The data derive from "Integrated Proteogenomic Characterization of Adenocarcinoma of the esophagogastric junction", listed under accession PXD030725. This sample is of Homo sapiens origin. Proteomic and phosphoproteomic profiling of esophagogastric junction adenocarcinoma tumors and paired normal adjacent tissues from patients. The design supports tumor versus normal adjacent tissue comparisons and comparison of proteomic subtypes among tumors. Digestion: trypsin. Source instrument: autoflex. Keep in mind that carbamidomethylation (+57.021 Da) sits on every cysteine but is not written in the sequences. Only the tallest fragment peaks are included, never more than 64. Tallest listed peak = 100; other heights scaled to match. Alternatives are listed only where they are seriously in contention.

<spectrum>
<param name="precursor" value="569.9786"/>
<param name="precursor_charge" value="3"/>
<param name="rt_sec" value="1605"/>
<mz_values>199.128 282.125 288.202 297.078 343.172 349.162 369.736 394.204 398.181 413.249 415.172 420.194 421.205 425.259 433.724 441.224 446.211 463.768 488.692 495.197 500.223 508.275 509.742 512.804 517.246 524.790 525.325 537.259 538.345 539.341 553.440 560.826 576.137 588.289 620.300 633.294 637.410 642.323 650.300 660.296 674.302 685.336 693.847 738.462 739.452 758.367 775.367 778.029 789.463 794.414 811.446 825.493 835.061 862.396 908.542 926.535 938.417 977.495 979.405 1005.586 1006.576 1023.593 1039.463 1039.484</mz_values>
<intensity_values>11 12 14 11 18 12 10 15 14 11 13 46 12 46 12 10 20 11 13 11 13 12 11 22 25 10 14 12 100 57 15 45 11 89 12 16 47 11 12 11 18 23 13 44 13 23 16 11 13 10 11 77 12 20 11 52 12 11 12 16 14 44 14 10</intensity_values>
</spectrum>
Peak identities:
288.202  y2 +IR
425.259  y3 +H
538.345  y4 +I
637.410  y5 +V
738.462  y6 +T
369.736  y6++
825.493  y7 +S
413.249  y7++
926.535  y8 +T
463.768  y8++
1023.593  y9 +P
560.826  y10++ +P
420.194  b4
517.246  b5 +P
588.289  b6 +A
685.336  b7 +P
343.172  b7++
908.542  y8-H2O
1005.586  y9-H2O
1006.576  y9-NH3
500.223  b5-NH3
349.162  internal PHN
446.211  internal PHNP
ID: APHNPAPPTSTVIHIR
Chance of being right: 99%
Modified residues: none; Precursor mass error: -4.5 ppm; Intensity explained: 58%; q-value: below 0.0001; Protein: Interferon-induced transmembrane protein 3 (IFITM3, Q01628); Position in protein: 34-49; Organism: Homo sapiens; Peptide ends: one end was not made by the enzyme; Stretches of unproven order: A1-N4, I15-R16